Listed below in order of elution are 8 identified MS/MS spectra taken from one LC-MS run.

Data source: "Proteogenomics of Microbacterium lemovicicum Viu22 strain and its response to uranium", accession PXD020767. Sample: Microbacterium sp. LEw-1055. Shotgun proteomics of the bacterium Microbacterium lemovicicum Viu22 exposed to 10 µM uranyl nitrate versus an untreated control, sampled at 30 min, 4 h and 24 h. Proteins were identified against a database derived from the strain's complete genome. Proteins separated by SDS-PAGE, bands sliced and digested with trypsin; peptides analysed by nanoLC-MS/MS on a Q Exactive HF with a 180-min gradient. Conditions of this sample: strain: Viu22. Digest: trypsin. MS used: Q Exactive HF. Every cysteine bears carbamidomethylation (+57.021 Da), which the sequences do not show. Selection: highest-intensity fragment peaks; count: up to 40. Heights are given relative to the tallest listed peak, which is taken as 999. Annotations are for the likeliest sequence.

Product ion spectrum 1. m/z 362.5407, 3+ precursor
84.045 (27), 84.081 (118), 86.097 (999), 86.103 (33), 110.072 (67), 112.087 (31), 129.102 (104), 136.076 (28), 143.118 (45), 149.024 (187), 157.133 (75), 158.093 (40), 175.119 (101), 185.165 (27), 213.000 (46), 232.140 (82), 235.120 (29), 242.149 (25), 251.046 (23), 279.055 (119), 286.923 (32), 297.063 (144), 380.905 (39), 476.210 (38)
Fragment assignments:
y1 +R 175.119
y2 +G 232.140
y4 +DE 476.210
b3 +IAG 242.149
y1-NH3 158.093
a2 157.133
Imm-E-H2O 84.045
Imm-L/I 86.097
Imm-R-NH3 112.087
Putative peptide: IAGLVRDEGR
How sure: 90%

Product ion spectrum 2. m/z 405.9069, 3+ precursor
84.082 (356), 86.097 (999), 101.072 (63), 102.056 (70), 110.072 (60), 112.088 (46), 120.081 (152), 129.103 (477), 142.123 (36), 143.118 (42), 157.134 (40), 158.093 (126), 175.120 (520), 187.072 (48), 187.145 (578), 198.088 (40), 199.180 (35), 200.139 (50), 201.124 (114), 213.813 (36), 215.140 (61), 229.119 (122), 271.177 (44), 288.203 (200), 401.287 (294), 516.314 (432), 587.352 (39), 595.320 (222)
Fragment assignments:
y1 +R 175.120
y2 +I 288.203
y3 +L 401.287
y4 +D 516.314
y5 +A 587.352
b2 +AK 200.139
y1-NH3 158.093
y2-NH3 271.177
AD internal 187.072
LT-CO internal 187.145
DL-CO internal 201.124
LT internal 215.140
DL internal 229.119
Imm-K-NH3 84.082
Imm-L/I 86.097
Imm-R-NH3 112.088
Putative peptide: AKLTNTADLIR
How sure: 98%

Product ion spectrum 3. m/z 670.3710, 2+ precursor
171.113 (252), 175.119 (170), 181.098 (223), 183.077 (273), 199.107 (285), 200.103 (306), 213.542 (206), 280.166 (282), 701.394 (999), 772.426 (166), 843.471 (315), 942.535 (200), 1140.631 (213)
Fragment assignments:
y1 +R 175.119
y7 701.394
y8 +A 772.426
y9 +A 843.471
y10 +V 942.535
y12 +PT 1140.631
b2 +AQ 200.103
b2-NH3 183.077
VA internal 171.113
PT-H2O internal 181.098
PT internal 199.107
Putative peptide: AQPTVAAPIASASR
How sure: 90%

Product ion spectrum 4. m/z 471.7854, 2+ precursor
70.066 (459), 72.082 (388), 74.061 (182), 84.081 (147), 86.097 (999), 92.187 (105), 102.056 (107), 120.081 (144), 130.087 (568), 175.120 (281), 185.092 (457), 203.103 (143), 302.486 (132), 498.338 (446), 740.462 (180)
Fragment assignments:
y1 +R 175.120
y4 +PLL 498.338
y6 +EL 740.462
b2 +TT 203.103
b2-H2O 185.092
a1 74.061
Imm-P 70.066
Imm-L/I 86.097
Imm-E 102.056
Putative peptide: TTELPLLR
How sure: 90%

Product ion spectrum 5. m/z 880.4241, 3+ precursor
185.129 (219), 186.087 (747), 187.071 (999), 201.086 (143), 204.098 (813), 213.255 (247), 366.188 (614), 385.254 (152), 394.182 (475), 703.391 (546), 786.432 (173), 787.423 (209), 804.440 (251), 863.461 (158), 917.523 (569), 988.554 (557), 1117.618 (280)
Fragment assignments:
y2 +NA 204.098
y8 787.423
b4 394.182
b7 +PLV 703.391
b8 +T 804.440
b9 +L 917.523
b10 +A 988.554
b11 +E 1117.618
y2-H2O 186.087
y2-NH3 187.071
b8-H2O 786.432
a4 366.188
LA internal 185.129
AE internal 201.086
Putative peptide: AANHPLVTLAETM[Oxidation]DEGADKAAELANA
How sure: 90%

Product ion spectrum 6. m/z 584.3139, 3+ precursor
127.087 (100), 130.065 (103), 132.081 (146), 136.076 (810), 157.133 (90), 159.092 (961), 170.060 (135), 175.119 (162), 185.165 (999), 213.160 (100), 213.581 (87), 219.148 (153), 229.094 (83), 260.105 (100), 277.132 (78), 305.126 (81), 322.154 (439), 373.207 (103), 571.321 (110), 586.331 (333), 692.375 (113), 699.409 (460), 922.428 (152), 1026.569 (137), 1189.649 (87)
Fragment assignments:
y3 +PEK 373.207
y5 +GR 586.331
y6 +L 699.409
y9 +NNV 1026.569
b2 +LV 213.160
a2 185.165
NN internal 229.094
Imm-Y 136.076
Imm-W 159.092
Putative peptide: LVWYYNNVLGRPEK
How sure: 90%

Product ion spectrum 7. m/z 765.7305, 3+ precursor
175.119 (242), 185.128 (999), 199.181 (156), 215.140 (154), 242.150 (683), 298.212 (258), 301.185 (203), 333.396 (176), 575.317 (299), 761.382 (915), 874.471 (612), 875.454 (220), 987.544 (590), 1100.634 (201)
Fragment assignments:
y1 +R 175.119
y5 575.317
y7 +GE 761.382
y8 +L 874.471
y9 +L 987.544
y10 +L 1100.634
b2 +AL 185.128
b3 +L 298.212
LQ internal 242.150
Putative peptide: ALLQAMNNSDHLLLGEAEISR
How sure: 90%

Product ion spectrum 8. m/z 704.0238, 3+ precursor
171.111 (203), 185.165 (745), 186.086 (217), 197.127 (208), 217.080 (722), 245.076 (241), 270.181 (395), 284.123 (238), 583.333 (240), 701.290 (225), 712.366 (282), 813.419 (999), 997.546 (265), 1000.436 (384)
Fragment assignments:
y5 583.333
y6 +E 712.366
y7 +T 813.419
y9 +AL 997.546
b7 701.290
b10 +IAD 1000.436
a2 171.111
GQ internal 186.086
PGE internal 284.123
Putative peptide: TPGEMGQIADLALTELTHGR
How sure: 90%